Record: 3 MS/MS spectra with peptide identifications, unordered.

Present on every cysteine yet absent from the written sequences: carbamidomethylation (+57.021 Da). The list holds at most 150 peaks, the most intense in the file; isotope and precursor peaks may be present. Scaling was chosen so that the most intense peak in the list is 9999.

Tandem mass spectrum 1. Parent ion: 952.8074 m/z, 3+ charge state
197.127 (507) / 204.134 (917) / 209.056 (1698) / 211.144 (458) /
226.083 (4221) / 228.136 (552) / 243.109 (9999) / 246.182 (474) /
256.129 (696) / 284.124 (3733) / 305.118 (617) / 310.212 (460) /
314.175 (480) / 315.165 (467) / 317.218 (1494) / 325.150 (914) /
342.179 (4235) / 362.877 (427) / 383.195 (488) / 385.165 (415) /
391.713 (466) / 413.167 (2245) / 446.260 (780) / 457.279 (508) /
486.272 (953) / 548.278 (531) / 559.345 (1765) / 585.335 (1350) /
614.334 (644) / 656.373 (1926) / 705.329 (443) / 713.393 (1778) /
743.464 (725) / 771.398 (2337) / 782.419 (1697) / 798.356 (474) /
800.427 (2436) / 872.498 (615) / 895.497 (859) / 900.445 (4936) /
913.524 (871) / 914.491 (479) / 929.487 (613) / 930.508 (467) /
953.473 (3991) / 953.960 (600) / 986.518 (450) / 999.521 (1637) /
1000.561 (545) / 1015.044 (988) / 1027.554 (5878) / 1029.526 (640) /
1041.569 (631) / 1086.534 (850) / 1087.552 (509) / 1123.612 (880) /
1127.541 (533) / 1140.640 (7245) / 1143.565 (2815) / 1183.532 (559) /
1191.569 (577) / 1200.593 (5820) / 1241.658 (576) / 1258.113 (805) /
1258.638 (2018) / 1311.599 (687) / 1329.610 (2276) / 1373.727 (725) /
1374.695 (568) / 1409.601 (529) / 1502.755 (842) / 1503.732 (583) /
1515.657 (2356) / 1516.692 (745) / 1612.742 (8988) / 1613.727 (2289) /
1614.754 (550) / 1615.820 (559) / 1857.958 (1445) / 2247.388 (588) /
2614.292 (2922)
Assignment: NQVNDEEGLGGKIEDEEKEAILEAVK [fairly high]
Calculated mass: 2855.4036 Da
Matched peaks:
b2 243.109
b3 342.179
b2-17 226.083
y24 2614.292
y21^2 1143.565
y5 559.345
y3 317.218
y17 1857.958
b3-17 325.150
y13 1502.755
y23^2 1258.113
y4 446.260
y7 743.464
y12 1373.727
y8 872.498
y17^2 929.487
y11-17 1241.658
y14 1615.820
internal GLG 228.136
y2 246.182

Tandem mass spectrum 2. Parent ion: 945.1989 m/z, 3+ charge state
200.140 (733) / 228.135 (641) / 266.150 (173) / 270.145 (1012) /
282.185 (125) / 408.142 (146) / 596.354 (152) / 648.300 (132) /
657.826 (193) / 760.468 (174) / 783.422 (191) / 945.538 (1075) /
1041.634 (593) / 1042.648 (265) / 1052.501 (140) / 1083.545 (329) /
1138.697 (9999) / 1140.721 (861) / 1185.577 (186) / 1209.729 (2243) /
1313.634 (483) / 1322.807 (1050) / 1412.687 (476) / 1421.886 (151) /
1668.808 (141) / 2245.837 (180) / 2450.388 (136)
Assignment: NLNEAKLDANTEVVIAPPALYLPLVR [fairly high]
Calculated mass: 2832.5749 Da
Matched peaks:
y10 1138.697
y11 1209.729
y12 1322.807
a2 200.140
b2 228.135
y9 1041.634
b12 1313.634
b13 1412.687
b10 1083.545
b7 783.422
y6 760.468
internal APP 266.150
y13 1421.886
b12-18^2 648.300

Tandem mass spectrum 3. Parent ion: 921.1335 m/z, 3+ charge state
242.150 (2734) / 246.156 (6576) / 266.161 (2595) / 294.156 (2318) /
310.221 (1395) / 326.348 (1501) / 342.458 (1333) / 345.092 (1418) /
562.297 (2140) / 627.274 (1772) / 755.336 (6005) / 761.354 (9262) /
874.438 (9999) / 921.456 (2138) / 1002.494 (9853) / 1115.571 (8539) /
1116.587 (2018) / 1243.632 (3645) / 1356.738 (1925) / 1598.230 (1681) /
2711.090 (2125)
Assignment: GAPGAGENTPPQGLSAIQLQLNNATDAR [fairly high]
Calculated mass: 2760.3791 Da
Matched peaks:
y8 874.438
y9 1002.494
y7 761.354
y10 1115.571
y2 246.156
b9 755.336
y11 1243.632
internal IQ 242.150
y12 1356.738

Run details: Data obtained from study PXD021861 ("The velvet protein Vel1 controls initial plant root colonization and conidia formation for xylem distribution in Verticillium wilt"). The sample comes from Verticillium dahliae JR2. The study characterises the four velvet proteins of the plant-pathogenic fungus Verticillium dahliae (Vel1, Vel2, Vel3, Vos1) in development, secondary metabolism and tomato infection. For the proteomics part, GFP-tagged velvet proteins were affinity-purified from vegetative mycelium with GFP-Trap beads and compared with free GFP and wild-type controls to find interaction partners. The digestion used trypsin. The instrument in this experiment was Q Exactive HF. These are deconvoluted peaks, so an ion of higher charge, the precursor included, can appear at its 1+ m/z.